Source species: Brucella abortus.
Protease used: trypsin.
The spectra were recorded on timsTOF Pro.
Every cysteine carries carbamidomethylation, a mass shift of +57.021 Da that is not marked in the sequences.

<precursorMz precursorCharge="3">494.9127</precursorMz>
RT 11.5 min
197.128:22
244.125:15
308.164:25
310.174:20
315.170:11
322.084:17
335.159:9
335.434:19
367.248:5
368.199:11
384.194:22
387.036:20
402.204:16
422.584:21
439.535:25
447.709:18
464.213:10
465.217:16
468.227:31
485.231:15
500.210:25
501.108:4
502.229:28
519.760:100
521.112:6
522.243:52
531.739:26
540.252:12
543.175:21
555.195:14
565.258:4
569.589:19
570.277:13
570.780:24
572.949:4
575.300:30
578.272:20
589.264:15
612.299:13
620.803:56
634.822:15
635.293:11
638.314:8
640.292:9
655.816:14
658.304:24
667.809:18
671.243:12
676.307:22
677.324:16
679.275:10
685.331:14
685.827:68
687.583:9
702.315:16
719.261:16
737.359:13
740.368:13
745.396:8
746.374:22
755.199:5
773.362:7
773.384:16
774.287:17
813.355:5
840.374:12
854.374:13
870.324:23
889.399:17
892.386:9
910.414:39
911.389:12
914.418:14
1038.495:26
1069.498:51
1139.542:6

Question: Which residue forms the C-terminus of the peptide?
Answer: Lysine, written K.

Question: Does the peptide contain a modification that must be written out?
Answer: Negative.

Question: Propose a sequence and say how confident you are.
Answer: IETTKGDYAHGYK - 99%

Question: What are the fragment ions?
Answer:
y2+	310.174
y5+	575.300
y8+	910.414
y9+	1038.495
y9++	519.760
y10+	1139.542
y10++	570.277
y11++	620.803
y12++	685.331
y8-H2O+	892.386
y11-NH3++	612.299
y12-H2O++	676.307
b11-H2O++	578.272
KGDY internal	464.213

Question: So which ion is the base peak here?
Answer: The annotation at m/z 519.760 is y9++, which stands for the last 9 residues (KGDYAHGYK), charge 2+.

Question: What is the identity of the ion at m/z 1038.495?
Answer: The ion y9+ accounts for m/z 1038.495: the last 9 residues (KGDYAHGYK), charge 1+.

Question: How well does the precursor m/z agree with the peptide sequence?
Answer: The mass error is +0.8 ppm, as the calculated m/z is 494.9123.

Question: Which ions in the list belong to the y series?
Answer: y2, y5, y8, y9, y10, y11 and y12.